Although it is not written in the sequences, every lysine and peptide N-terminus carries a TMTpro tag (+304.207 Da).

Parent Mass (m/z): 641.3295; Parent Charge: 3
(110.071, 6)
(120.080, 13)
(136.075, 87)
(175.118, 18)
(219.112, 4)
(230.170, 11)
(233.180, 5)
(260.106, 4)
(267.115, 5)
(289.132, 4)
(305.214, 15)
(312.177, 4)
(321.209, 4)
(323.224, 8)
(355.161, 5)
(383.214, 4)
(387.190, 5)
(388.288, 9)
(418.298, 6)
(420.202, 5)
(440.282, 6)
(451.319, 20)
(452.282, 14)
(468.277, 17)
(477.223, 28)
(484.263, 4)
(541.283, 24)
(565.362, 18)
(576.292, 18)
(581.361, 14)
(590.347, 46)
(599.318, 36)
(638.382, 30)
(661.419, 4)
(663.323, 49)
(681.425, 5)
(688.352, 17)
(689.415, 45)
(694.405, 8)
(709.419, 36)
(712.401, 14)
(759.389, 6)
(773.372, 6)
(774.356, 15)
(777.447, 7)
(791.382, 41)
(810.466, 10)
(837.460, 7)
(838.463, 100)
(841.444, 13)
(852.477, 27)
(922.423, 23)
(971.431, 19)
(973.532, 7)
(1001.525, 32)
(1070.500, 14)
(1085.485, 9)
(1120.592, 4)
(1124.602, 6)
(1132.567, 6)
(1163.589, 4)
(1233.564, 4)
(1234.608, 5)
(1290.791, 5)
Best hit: LGDVYVN[Ammonia-loss]DAFGTAHR - likely
Neutral mass: 1920.967 Da
Peaks accounted for: 110.071: H immonium, 120.080: F immonium, 136.075: Y immonium, 175.118: y1, 305.214: cleaved tag, 312.177: y2, 383.214: y3, 418.298: b1, 484.263: y4, 541.283: y5, 590.347: b3, 661.419: a4, 688.352: y6, 689.415: b4, 759.389: y7, 852.477: b5, 971.431: y9, 1070.500: y10, 1163.589: b8, 1233.564: y11

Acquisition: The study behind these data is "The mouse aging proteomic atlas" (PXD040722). This one is from Mus musculus. Sample conditions: strain: C57BL/6J; genotype: wild type; mixed in run: ages 6, 15, 24 and 30 months. Enzymatic digestion was performed using trypsin. These spectra were measured on Orbitrap Fusion Lumos.